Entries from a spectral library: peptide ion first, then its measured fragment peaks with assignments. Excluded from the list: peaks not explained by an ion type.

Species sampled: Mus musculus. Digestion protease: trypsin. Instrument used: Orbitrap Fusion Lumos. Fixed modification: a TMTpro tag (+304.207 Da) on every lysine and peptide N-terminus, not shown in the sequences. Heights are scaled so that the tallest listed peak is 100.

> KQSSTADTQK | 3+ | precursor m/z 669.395
- 305.213 27 (cleaved tag)
- 369.261 18 (b1++)
- 451.318 52 (y1)
- 520.323 13 (b4++)
- 579.378 23 (y2)
- 680.424 78 (y3)
- 795.452 37 (y4)
- 865.575 21 (b2)
- 866.487 23 (y5)
- 952.603 14 (b3)
- 967.534 14 (y6)
- 1054.568 14 (y7)
- 1140.686 26 (b5)
- 1141.598 16 (y8)
- 1211.721 18 (b6)
- 1269.659 15 (y9)
- 1326.748 100 (b7)
- 1427.793 19 (b8)
- 1555.852 23 (b9)
Reliability: high

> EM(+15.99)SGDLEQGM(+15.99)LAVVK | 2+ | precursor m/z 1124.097
- 305.214 18 (cleaved tag)
- 406.261 18 (a1)
- 434.257 43 (b1)
- 451.320 100 (y1)
- 517.294 12 (b2-CH4SO)
- 550.388 64 (y2)
- 581.290 8 (b2)
- 604.327 9 (b3-CH4SO)
- 649.457 33 (y3)
- 720.493 30 (y4)
- 776.374 48 (b5-CH4SO)
- 833.576 14 (y5)
- 840.373 20 (b5)
- 889.458 14 (b6-CH4SO)
- 953.458 9 (b6)
- 973.637 14 (y7-CH4SO)
- 1018.499 19 (b7-CH4SO)
- 1082.500 15 (b7)
- 1146.558 18 (b8-CH4SO)
- 1203.577 14 (b9-CH4SO)
- 1210.565 8 (b8)
- 1267.580 20 (b9)
- 1350.621 8 (b10-CH4SO)
Reliability: high

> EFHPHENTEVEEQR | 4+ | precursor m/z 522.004
- 110.071 40 (immonium H)
- 175.119 36 (y1)
- 207.124 18 (internal-HP-CO)
- 235.119 26 (internal-HP)
- 286.151 16 (y2-NH3)
- 303.177 54 (y2)
- 305.214 16 (cleaved tag)
- 414.209 12 (y3-H2O)
- 432.220 50 (y3)
- 434.257 37 (b1)
- 478.204 13 (internal-PHEN)
- 543.252 26 (y4-H2O)
- 561.262 100 (y4)
- 581.325 47 (b2)
- 660.331 87 (y5)
- 690.390 33 (a3)
- 708.294 9 (internal-PHENTE)
- 718.384 87 (b3)
- 771.363 11 (y6-H2O)
- 789.372 12 (y6)
- 924.501 41 (a5)
- 952.496 31 (b5)
- 1053.543 15 (a6)
- 1081.539 39 (b6)
- 1195.582 52 (b7)
- 1278.619 54 (b8-H2O)
- 1296.630 11 (b8)
- 1407.660 12 (b9-H2O)
- 1425.671 14 (b9)
Reliability: high

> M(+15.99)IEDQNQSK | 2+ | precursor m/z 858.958
- 305.214 52 (cleaved tag)
- 451.320 96 (y1)
- 452.249 43 (b1)
- 501.333 26 (b2-CH4SO)
- 538.351 70 (y2)
- 630.376 35 (b3-CH4SO)
- 666.412 24 (y3)
- 745.405 100 (b4-CH4SO)
- 780.453 40 (y4)
- 809.398 31 (b4)
- 873.461 28 (b5-CH4SO)
- 891.484 38 (y5-NH3)
- 908.511 61 (y5)
- 987.505 28 (b6-CH4SO)
- 1023.533 32 (y6)
- 1152.582 28 (y7)
Reliability: high

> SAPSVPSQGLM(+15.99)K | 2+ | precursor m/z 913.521
- 305.214 20 (cleaved tag)
- 364.251 9 (a1)
- 392.246 62 (b1)
- 435.289 20 (a2)
- 445.272 9 (b2-H2O)
- 451.320 36 (y1)
- 463.284 72 (b2)
- 534.357 25 (y2-CH4SO)
- 540.806 9 (y7++)
- 598.354 7 (y2)
- 619.372 9 (a4)
- 629.359 8 (b4-H2O)
- 647.368 59 (b4)
- 647.438 9 (y3-CH4SO)
- 704.463 26 (y4-CH4SO)
- 718.442 44 (a5)
- 728.426 17 (b5-H2O)
- 746.436 81 (b5)
- 768.461 11 (y4)
- 919.557 6 (y6-CH4SO)
- 930.521 9 (b7)
- 1016.606 100 (y7-CH4SO)
- 1058.581 7 (b8)
- 1080.604 44 (y7)
- 1228.686 8 (b10)
- 1299.760 22 (y10-CH4SO)
- 1363.753 6 (y10)
Reliability: high

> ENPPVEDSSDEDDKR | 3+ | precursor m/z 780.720
- 175.119 17 (y1)
- 294.180 6 (internal-PPV)
- 406.261 10 (a1)
- 423.224 7 (internal-PPVE)
- 434.256 46 (b1)
- 520.303 15 (a2)
- 538.249 12 (internal-PPVED)
- 548.298 91 (b2)
- 607.419 100 (y2)
- 645.351 10 (b3)
- 722.446 30 (y3)
- 837.472 6 (y4)
- 841.470 9 (b5)
- 966.514 31 (y5)
- 1085.536 10 (b7)
- 1255.603 32 (y8)
- 1370.627 13 (y9)
- 1374.622 6 (b10)
- 1499.669 9 (y10)
- 1598.741 6 (y11)
- 1695.789 29 (y12)
- 1774.836 6 (y13-H2O)
- 1792.841 50 (y13)
- 1906.883 8 (y14)
Reliability: high